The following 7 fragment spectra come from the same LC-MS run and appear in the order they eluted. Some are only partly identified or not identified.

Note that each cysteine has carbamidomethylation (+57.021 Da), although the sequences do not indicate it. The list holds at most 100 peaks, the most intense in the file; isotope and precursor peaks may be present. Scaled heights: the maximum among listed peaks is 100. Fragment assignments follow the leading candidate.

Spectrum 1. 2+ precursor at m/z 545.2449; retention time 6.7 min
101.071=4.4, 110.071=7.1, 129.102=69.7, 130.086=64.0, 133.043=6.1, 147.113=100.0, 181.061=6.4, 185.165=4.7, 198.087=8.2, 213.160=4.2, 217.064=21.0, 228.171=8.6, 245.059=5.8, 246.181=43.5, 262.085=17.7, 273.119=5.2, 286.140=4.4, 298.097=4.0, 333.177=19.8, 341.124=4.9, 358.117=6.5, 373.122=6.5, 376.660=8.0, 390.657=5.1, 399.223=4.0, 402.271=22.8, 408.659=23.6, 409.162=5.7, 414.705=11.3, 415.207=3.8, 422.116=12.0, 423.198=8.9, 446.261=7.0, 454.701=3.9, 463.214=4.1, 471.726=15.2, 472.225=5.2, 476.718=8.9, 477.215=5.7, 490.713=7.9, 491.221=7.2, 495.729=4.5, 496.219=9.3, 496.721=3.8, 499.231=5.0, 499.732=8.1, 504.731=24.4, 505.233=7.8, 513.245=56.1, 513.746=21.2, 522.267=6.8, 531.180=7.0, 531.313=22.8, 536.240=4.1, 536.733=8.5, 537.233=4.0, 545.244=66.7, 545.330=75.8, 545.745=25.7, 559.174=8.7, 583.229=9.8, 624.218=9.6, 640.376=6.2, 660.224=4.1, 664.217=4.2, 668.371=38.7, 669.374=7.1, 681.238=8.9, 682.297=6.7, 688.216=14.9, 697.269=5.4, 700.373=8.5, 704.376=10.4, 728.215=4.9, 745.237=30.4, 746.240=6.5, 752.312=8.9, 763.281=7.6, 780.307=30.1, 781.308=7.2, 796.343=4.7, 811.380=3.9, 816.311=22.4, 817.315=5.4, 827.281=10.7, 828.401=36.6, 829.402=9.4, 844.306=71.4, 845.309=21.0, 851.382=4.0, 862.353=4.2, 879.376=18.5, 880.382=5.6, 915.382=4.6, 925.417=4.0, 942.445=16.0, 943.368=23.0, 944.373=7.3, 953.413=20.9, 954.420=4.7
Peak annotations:
147.11  y1 +K
246.18  y2 +V
402.27  y4 +GV
531.31  y5 +E
668.37  y6 +H
828.40  y7 +C
414.71  y7^2
942.45  y8 +N
471.73  y8^2
262.09  b2 +M[Oxidation]N
422.12  b3 +C
559.17  b4 +H
688.22  b5 +E
745.24  b6 +G
373.12  b6^2
844.31  b7 +V
943.37  b8 +V
129.10  y1-H2O
130.09  y1-NH3
228.17  y2-H2O
811.38  y7-NH3
925.42  y8-NH3
463.21  y8-NH3^2
198.09  b2-CH4SO
245.06  b2-NH3
358.12  b3-CH4SO
624.22  b5-CH4SO
681.24  b6-CH4SO
728.22  b6-NH3
780.31  b7-CH4SO
827.28  b7-NH3
879.38  b8-CH4SO
531.18  a4
660.22  a5
816.31  a7
915.38  a8
513.25  precursor-CH4SO^2
536.24  precursor-H2O^2
536.73  precursor-NH3^2
545.24  precursor^2
286.14  internal EGV
298.10  internal CH
423.20  internal HEGV
110.07  immonium H
133.04  immonium C(cam)
415.21  y7^2 13C
472.23  y8^2 13C
513.75  precursor-CH4SO^2 13C
537.23  precursor-NH3^2 13C
545.75  precursor^2 13C
669.37  y6 13C
746.24  b6 13C
781.31  b7-CH4SO 13C
817.32  a7 13C
829.40  y7 13C
845.31  b7 13C
880.38  b8-CH4SO 13C
944.37  b8 13C
Assignment: M[Oxidation]NCHEGVVK
Probability correct: 99%
PTMs: oxidation on M1
Source protein: Ribonuclease 4 (RNASE4, P34096)
Protein's organism: Homo sapiens
Residues the ladder does not order: none

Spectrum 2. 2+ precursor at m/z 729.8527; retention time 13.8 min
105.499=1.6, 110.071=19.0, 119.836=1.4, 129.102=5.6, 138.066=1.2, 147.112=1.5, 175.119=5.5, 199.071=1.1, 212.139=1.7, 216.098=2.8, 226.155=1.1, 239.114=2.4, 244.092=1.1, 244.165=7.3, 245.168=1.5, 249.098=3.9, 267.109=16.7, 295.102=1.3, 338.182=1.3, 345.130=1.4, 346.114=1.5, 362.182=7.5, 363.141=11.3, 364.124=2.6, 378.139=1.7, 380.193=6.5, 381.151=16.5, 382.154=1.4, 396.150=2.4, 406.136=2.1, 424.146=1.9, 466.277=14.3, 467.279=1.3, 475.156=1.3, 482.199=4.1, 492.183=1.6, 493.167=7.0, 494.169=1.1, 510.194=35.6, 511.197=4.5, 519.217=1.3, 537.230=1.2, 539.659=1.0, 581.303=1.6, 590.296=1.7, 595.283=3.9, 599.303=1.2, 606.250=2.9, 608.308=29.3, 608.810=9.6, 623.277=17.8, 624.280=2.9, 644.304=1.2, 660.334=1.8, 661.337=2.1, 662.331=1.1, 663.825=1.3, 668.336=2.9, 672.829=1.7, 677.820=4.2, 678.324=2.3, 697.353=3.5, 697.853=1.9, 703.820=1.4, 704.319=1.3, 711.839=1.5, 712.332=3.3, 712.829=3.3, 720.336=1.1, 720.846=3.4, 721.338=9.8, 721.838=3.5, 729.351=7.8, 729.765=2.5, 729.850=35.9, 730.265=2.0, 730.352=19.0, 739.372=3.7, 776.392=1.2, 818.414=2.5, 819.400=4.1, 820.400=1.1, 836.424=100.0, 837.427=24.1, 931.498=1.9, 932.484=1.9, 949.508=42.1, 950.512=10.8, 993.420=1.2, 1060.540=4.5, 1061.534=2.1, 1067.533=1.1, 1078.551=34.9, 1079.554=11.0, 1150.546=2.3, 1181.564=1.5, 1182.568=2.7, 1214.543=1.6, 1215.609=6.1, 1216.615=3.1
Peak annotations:
175.12  y1 +R
338.18  y2 +Y
466.28  y3 +K
581.30  y4 +D
668.34  y5 +S
739.37  y6 +A
836.42  y7 +P
949.51  y8 +L
1078.55  y9 +E
1215.61  y10 +H
608.31  y10^2
672.83  y11^2 +E
244.09  b2 +NE
381.15  b3 +H
510.19  b4 +E
623.28  b5 +L
720.34  b6 +P
993.42  b9 +ASD
818.41  y7-H2O
819.40  y7-NH3
931.50  y8-H2O
932.48  y8-NH3
1060.54  y9-H2O
599.30  y10-H2O^2
663.83  y11-H2O^2
363.14  b3-H2O
364.12  b3-NH3
492.18  b4-H2O
493.17  b4-NH3
606.25  b5-NH3
216.10  a2
482.20  a4
595.28  a5
720.85  precursor-H2O^2
721.34  precursor-NH3^2
729.85  precursor^2
239.11  internal EH-CO
249.10  internal EH-H2O
267.11  internal EH
362.18  internal HEL-H2O
378.14  internal EHE-H2O
380.19  internal HEL
396.15  internal EHE
110.07  immonium H
382.15  b3 13C
467.28  y3 13C
494.17  b4-NH3 13C
511.20  b4 13C
608.81  y10^2 13C
624.28  b5 13C
721.84  precursor-NH3^2 13C
730.35  precursor^2 13C
820.40  y7-NH3 13C
837.43  y7 13C
950.51  y8 13C
1061.53  y9-H2O 13C
1079.55  y9 13C
1216.62  y10 13C
Assignment: NEHELPASDKYR
Probability correct: 99%
PTMs: none
Source protein: Titin (TTN, Q8WZ42)
Protein's organism: Homo sapiens
Residues the ladder does not order: none

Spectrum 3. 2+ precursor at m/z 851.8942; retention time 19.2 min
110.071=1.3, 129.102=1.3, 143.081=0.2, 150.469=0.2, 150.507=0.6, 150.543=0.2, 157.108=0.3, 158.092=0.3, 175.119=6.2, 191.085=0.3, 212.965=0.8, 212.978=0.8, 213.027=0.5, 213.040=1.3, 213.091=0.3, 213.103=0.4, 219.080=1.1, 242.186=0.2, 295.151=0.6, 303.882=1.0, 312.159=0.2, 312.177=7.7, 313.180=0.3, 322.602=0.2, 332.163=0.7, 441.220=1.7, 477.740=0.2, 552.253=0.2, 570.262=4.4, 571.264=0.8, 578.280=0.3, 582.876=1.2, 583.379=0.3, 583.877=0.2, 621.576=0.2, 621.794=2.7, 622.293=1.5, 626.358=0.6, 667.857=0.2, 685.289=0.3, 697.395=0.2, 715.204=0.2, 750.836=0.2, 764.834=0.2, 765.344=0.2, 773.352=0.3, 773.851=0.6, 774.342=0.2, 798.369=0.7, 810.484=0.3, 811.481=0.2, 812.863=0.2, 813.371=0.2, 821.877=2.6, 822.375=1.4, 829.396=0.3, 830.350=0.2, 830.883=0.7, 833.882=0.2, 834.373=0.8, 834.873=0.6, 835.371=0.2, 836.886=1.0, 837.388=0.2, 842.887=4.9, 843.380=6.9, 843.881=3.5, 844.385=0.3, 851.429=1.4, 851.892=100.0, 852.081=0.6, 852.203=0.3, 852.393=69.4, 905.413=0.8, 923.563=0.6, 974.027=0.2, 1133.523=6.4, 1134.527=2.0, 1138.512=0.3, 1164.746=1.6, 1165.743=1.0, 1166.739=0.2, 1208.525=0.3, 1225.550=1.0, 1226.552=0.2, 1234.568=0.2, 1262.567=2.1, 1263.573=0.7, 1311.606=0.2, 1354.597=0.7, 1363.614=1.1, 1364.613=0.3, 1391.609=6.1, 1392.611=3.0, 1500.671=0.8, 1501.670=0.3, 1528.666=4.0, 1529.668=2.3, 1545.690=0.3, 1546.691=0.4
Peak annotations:
175.12  y1 +R
312.18  y2 +H
441.22  y3 +E
570.26  y4 +E
685.29  y5 +D
798.37  y6 +L
477.74  y7^2 +R
578.28  y9^2 +SN
621.79  y10^2 +S
219.08  b2 +SM
332.16  b3 +L
905.41  b8
1133.52  b10 +LD
1262.57  b11 +E
1391.61  b12 +E
1528.67  b13 +H
764.83  b13^2
157.11  y1-H2O
158.09  y1-NH3
295.15  y2-NH3
552.25  y4-H2O
1138.51  y9-NH3
1225.55  y10-NH3
1354.60  y11-NH3
191.09  a2
1234.57  a11
1363.61  a12
1500.67  a13
842.89  precursor-H2O^2
843.38  precursor-NH3^2
851.89  precursor^2
110.07  immonium H
313.18  y2 13C
571.26  y4 13C
622.29  y10^2 13C
843.88  precursor-NH3^2 13C
844.39  precursor-NH3^2 13C2
852.39  precursor^2 13C
1134.53  b10 13C
1226.55  y10-NH3 13C
1263.57  b11 13C
1364.61  a12 13C
1392.61  b12 13C
1501.67  a13 13C
1529.67  b13 13C
Assignment: SMLESSNRLDEEHR
Probability correct: 99%
PTMs: none
Residues the ladder does not order: S1-M2, S6-N7

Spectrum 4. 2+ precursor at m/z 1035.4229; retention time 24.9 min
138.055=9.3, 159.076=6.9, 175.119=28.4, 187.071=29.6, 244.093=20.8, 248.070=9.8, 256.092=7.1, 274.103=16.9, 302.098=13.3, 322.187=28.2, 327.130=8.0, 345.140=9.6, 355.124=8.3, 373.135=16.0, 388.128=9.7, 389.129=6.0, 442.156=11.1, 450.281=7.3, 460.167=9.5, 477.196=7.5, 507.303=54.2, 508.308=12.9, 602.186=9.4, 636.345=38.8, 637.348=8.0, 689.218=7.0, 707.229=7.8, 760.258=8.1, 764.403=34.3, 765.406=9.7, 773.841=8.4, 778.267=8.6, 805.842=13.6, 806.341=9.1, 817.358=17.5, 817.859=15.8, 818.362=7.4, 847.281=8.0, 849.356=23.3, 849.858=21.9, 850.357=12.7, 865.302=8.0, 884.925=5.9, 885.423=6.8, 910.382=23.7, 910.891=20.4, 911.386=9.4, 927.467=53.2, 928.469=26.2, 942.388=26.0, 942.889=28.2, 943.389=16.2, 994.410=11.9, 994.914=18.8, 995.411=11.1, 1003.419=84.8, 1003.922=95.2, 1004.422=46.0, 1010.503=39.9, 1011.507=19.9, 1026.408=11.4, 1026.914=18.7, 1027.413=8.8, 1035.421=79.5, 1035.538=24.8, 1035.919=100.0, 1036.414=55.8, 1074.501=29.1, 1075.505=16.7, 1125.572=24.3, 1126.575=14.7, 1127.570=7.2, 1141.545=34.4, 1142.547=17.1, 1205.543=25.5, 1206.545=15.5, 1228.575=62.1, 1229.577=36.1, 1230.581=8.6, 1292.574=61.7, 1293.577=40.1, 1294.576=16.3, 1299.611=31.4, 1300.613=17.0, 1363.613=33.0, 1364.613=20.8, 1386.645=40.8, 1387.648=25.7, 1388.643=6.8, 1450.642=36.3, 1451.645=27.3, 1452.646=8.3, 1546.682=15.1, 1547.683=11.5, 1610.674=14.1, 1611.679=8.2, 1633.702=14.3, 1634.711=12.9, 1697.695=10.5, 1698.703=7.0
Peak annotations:
175.12  y1 +R
322.19  y2 +F
450.28  y3 +K
507.30  y4 +G
636.35  y5 +E
764.40  y6 +Q
927.47  y7 +Y
1074.50  y8 +M[Oxidation]
1205.54  y9 +M
1292.57  y10 +S
1363.61  y11 +A
1450.64  y12 +S
1610.67  y13 +C
805.84  y13^2
1697.70  y14 +S
849.36  y14^2
942.39  y16^2 +GE
187.07  b2 +AD
244.09  b3 +G
373.14  b4 +E
460.17  b5 +S
707.23  b7 +CS
778.27  b8 +A
865.30  b9 +S
1010.50  y8-CH4SO
1141.55  y9-CH4SO
1228.58  y10-CH4SO
1299.61  y11-CH4SO
1386.65  y12-CH4SO
1546.68  y13-CH4SO
773.84  y13-CH4SO^2
1633.70  y14-CH4SO
817.36  y14-CH4SO^2
355.12  b4-H2O
442.16  b5-H2O
602.19  b6-H2O
689.22  b7-H2O
760.26  b8-H2O
847.28  b9-H2O
159.08  a2
345.14  a4
1003.42  precursor-CH4SO^2
1026.41  precursor-H2O^2
1026.91  precursor-NH3^2
1035.42  precursor^2
248.07  internal SC
256.09  internal GES-H2O
274.10  internal GES
302.10  internal DGE
389.13  internal DGES
508.31  y4 13C
637.35  y5 13C
765.41  y6 13C
806.34  y13^2 13C
817.86  y14-CH4SO^2 13C
818.36  y14-CH4SO^2 13C2
849.86  y14^2 13C
850.36  y14^2 13C2
928.47  y7 13C
942.89  y16^2 13C
943.39  y16^2 13C2
1003.92  precursor-CH4SO^2 13C
1004.42  precursor-CH4SO^2 13C2
1011.51  y8-CH4SO 13C
1027.41  precursor-NH3^2 13C
1035.92  precursor^2 13C
1036.41  precursor^2 13C2
1075.51  y8 13C
1142.55  y9-CH4SO 13C
1206.55  y9 13C
1229.58  y10-CH4SO 13C
1230.58  y10-CH4SO 13C2
1293.58  y10 13C
1294.58  y10 13C2
1300.61  y11-CH4SO 13C
1364.61  y11 13C
1387.65  y12-CH4SO 13C
1388.64  y12-CH4SO 13C2
1451.65  y12 13C
1452.65  y12 13C2
1547.68  y13-CH4SO 13C
1611.68  y13 13C
1634.71  y14-CH4SO 13C
1698.70  y14 13C
Assignment: ADGESCSASMM[Oxidation]YQEGKFR
Probability correct: 99%
PTMs: oxidation on M11
Source protein: Antithrombin-III (SERPINC1, P01008)
Protein's organism: Homo sapiens
Residues the ladder does not order: A1-D2

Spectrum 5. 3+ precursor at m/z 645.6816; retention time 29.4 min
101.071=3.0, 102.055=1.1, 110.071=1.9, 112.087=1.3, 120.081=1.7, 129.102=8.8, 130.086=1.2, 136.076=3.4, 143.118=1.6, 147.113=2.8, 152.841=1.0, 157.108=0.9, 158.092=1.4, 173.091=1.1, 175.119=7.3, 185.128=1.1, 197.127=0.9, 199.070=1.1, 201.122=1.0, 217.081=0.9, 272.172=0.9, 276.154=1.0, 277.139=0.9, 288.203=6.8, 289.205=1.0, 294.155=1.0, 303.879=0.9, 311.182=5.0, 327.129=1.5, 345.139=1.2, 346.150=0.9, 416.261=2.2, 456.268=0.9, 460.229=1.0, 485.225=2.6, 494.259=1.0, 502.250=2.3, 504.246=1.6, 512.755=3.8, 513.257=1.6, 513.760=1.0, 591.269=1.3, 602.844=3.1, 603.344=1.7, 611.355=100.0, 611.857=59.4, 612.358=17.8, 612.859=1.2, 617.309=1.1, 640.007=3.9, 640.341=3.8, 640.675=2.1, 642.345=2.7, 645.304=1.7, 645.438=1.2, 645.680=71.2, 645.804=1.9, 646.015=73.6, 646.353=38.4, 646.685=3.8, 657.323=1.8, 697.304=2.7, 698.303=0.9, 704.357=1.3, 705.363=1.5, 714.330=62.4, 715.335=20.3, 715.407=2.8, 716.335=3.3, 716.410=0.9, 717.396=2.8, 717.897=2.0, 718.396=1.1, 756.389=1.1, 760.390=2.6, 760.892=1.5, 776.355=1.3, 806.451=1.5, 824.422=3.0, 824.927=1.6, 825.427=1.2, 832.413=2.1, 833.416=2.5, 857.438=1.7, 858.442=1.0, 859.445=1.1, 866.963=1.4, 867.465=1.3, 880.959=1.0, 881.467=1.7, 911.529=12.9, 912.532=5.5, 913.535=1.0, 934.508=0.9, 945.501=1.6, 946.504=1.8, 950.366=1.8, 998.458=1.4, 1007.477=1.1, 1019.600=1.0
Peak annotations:
175.12  y1 +R
288.20  y2 +L
416.26  y3 +Q
715.41  y6 +GLE
911.53  y8 +PV
456.27  y8^2
611.36  y11^2 +PGR
717.40  y13^2 +PD
346.15  b3 +[Gln->pyro-Glu]-QPH
502.25  b4 +R
714.33  b6 +PD
512.76  b9^2 +PGR
760.39  b14^2
824.42  b15^2 +Q
880.96  b16^2 +L
157.11  y1-H2O
158.09  y1-NH3
602.84  y11-NH3^2
485.23  b4-NH3
697.30  b6-NH3
1007.48  b9-NH3
504.25  b9-NH3^2
640.01  precursor-NH3^3
645.68  precursor^3
197.13  internal PV
311.18  internal PGR
101.07  immonium Q
102.06  immonium E
110.07  immonium H
112.09  immonium R-NH3
289.21  y2 13C
513.26  b9^2 13C
513.76  b9^2 13C2
603.34  y11-NH3^2 13C
611.86  y11^2 13C
612.36  y11^2 13C2
612.86  y11^2 13C3
640.34  precursor-NH3^3 13C
640.68  precursor-NH3^3 13C2
646.02  precursor^3 13C
646.35  precursor^3 13C2
646.69  precursor^3 13C3
698.30  b6-NH3 13C
715.34  b6 13C
716.34  b6 13C2
716.41  y6 13C
717.90  y13^2 13C
718.40  y13^2 13C2
760.89  b14^2 13C
824.93  b15^2 13C
825.43  b15^2 13C2
881.47  b16^2 13C
912.53  y8 13C
913.54  y8 13C2
Assignment: [Gln->pyro-Glu]-QPHRPDPGRPVGLEQLR
Probability correct: 90%
PTMs: cyclisation to pyroglutamate on the N-terminus
Source protein: Acireductone dioxygenase (ADI1, Q9BV57)
Protein's organism: Homo sapiens
Residues the ladder does not order: Q1-H3, P5-D6, P7-R9, P10-V11, G12-E14

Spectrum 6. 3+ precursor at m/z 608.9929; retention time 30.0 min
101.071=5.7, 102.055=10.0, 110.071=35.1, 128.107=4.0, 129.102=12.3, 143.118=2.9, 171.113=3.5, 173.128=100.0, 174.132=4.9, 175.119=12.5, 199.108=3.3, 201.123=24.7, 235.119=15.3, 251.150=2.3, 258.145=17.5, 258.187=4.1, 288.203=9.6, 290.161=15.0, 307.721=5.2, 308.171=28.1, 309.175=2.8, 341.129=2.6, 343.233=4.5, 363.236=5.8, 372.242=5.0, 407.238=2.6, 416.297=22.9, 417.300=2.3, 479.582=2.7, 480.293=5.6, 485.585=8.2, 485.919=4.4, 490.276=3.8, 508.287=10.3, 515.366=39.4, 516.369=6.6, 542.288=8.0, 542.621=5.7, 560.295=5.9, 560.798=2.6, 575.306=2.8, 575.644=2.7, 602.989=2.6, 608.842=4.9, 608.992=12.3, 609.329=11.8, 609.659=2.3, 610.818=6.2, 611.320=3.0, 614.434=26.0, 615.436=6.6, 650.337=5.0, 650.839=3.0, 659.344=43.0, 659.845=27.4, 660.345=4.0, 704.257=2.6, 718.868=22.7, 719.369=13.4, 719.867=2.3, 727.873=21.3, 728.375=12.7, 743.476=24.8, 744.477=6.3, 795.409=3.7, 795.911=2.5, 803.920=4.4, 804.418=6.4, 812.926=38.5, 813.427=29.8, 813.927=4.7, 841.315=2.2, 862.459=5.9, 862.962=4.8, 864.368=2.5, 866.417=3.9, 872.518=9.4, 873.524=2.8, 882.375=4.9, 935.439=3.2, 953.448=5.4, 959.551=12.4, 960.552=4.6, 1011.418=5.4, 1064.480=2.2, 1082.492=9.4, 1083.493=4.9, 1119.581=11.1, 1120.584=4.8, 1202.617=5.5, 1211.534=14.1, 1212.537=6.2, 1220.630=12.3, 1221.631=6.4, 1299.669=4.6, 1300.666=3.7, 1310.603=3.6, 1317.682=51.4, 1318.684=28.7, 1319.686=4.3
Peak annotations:
175.12  y1 +R
288.20  y2 +L
416.30  y3 +K
515.37  y4 +V
258.19  y4^2
614.43  y5 +V
307.72  y5^2
743.48  y6 +E
372.24  y6^2
872.52  y7 +E
959.55  y8 +S
1119.58  y9 +C
560.30  y9^2
1220.63  y10 +T
610.82  y10^2
1317.68  y11 +P
659.34  y11^2
727.87  y12^2 +H
812.93  y14^2 +GI
542.29  y14^3
862.46  y15^2 +V
575.31  y15^3
201.12  b2 +TV
258.15  b3 +G
508.29  b5 +IH
866.42  b8 +PTC
953.45  b9 +S
1082.49  b10 +E
1211.53  b11 +E
1310.60  b12 +V
363.24  y6-H2O^2
1202.62  y10-H2O
1299.67  y11-H2O
650.34  y11-H2O^2
718.87  y12-H2O^2
803.92  y14-H2O^2
804.42  y14-NH3^2
490.28  b5-H2O
935.44  b9-H2O
1064.48  b10-H2O
173.13  a2
480.29  a5
602.99  precursor-H2O^3
608.99  precursor^3
143.12  internal GI-CO
171.11  internal GI
199.11  internal PT
235.12  internal HP
251.15  internal IH
308.17  internal GIH
407.24  internal VGIH
704.26  internal PTCSEE
102.06  immonium E
110.07  immonium H
174.13  a2 13C
309.18  internal GIH 13C
417.30  y3 13C
516.37  y4 13C
542.62  y14^3 13C
560.80  y9^2 13C
575.64  y15^3 13C
609.33  precursor^3 13C
609.66  precursor^3 13C2
611.32  y10^2 13C
615.44  y5 13C
650.84  y11-H2O^2 13C
659.85  y11^2 13C
660.35  y11^2 13C2
719.37  y12-H2O^2 13C
719.87  y12-H2O^2 13C2
728.38  y12^2 13C
744.48  y6 13C
813.43  y14^2 13C
813.93  y14^2 13C2
862.96  y15^2 13C
873.52  y7 13C
960.55  y8 13C
1083.49  b10 13C
1120.58  y9 13C
1212.54  b11 13C
1221.63  y10 13C
1300.67  y11-H2O 13C
1318.68  y11 13C
1319.69  y11 13C2
Assignment: TVGIHPTCSEEVVKLR
Probability correct: 99%
PTMs: only the fixed ones
Source protein: Thioredoxin reductase 2, mitochondrial (TXNRD2, Q9NNW7)
Protein's organism: Homo sapiens
Residues the ladder does not order: none

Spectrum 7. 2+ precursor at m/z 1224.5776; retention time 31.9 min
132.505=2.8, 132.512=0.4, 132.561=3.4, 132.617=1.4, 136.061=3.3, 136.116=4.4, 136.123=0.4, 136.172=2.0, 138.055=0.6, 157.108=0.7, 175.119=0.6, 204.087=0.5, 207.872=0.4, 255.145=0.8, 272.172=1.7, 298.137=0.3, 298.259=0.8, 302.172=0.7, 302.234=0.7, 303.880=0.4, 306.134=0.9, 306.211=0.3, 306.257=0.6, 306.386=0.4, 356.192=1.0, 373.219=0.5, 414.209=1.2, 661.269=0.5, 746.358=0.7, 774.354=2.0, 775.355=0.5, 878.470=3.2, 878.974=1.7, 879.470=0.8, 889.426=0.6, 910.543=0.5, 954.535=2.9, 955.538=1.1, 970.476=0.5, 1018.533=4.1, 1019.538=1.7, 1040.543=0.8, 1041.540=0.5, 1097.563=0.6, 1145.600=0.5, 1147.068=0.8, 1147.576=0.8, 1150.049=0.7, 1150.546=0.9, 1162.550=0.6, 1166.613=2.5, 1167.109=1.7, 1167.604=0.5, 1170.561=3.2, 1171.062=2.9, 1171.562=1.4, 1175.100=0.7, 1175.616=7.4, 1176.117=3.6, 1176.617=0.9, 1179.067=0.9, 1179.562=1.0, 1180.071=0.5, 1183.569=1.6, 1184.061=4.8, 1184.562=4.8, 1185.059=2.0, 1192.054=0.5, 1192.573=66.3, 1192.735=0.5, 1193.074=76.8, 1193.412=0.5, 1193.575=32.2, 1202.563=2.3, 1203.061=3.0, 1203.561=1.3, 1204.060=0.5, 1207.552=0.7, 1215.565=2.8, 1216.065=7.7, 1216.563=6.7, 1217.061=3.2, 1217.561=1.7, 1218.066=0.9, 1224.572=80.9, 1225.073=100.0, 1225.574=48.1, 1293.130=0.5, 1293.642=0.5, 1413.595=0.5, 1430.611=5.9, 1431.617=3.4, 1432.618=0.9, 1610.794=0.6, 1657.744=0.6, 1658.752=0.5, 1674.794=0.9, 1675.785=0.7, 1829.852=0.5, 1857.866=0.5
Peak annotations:
175.12  y1 +R
272.17  y2 +P
373.22  y3 +T
1018.53  y9
1674.79  y15
414.21  b3 +RQE
661.27  b5 +CS
774.35  b6 +I
970.48  b8 +PV
1430.61  b12
1657.74  b14 +QV
1857.87  b16 +TV
157.11  y1-H2O
255.15  y2-NH3
356.19  y3-NH3
954.54  y9-CH4SO
1610.79  y15-CH4SO
1413.60  b12-NH3
746.36  a6
1829.85  a16
1192.57  precursor-CH4SO^2
1215.57  precursor-H2O^2
1216.07  precursor-NH3^2
1224.57  precursor^2
775.36  b6 13C
955.54  y9-CH4SO 13C
1019.54  y9 13C
1193.07  precursor-CH4SO^2 13C
1193.58  precursor-CH4SO^2 13C2
1216.56  precursor-NH3^2 13C
1217.06  precursor-NH3^2 13C2
1217.56  precursor-NH3^2 13C3
1225.07  precursor^2 13C
1225.57  precursor^2 13C2
1431.62  b12 13C
1432.62  b12 13C2
1658.75  b14 13C
1675.79  y15 13C
Assignment: RQECSIPVCGQDQVTVAM[Oxidation]TPR
Probability correct: 60%

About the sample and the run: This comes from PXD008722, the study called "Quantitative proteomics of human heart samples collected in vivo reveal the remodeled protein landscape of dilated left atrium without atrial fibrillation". The sample under study is from Homo sapiens. Proteins were subjected to digestion with trypsin. Instrument: Q Exactive; fragmentation: HCD.